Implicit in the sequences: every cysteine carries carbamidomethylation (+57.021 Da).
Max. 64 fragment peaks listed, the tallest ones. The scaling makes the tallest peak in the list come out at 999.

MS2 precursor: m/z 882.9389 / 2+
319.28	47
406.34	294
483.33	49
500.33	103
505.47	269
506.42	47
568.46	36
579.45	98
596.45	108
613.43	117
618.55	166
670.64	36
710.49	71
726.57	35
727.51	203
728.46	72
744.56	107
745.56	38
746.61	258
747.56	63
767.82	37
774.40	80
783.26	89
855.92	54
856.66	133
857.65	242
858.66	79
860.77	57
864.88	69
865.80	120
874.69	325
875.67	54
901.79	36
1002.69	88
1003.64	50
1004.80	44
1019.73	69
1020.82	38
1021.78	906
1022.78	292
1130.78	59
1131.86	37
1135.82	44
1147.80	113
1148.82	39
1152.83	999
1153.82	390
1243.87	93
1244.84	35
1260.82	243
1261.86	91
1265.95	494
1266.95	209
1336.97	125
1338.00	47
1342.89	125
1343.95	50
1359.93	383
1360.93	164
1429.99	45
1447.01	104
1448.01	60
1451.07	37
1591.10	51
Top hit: AENNALMFQQIVSGSR [0.99]
PTMs: none; Elemental formula: C74H121N23O25S; Calculated monoisotopic mass: 1763.8625 Da; Share of listed intensity explained: 92%; Cleavages seen: 13 of 15; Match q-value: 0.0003; Precursor neutral mass: 1763.863 Da; Order not fixed by the main ion series: A1-E2, G14-S15
What each peak is: 1152.83 y10, 1021.78 y9, 1265.95 y11, 1153.82 y10 iso1, 1359.93 b12, 874.69 y8, 406.34 y4, 1022.78 y9 iso1, 505.47 y5, 746.61 y7, 1260.82 b11, 857.65 y8-17, 1266.95 y11 iso1, 727.51 b7-17, 618.55 y6, 1360.93 b12 iso1, 856.66 y8-18, 1342.89 b12-17, 1336.97 y12, 613.43 b6, 1147.80 b10, 596.45 b6-17, 744.56 b7, 1447.01 b13, 500.33 b5, 1243.87 b11-17, 1261.86 b11 iso1, 783.26 y14^2+, 1002.69 b9-17, 858.66 y8-17 iso1, 728.46 b7-17 iso1, 1019.73 b9, 747.56 y7 iso1, 1448.01 b13 iso1, 1130.78 b10-17, 875.67 y8 iso1, 1591.10 b15, 1343.95 b12-17 iso1, 1003.64 b9-17 iso1, 483.33 b5-17, 1338.00 y12 iso1, 506.42 y5 iso1, 319.28 y3, 1429.99 b13-17, 1135.82 y10-17, 1148.82 b10 iso1, 1020.82 b9 iso1, 745.56 b7 iso1, 1451.07 y13, 1131.86 b10-17 iso1, 1244.84 b11-17 iso1, 726.57 b7-18

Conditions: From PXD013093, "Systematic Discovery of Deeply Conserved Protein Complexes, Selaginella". Source organism: Selaginella moellendorffii. The sample: run type: fraction series; material: green tissue; extract: native protein extract, size exclusion chromatography; fraction: SEC fraction 30. The enzyme used for digestion was trypsin. Instrument for these spectra: Orbitrap Fusion Lumos. Expect fragment mass errors of up to 0.5 m/z.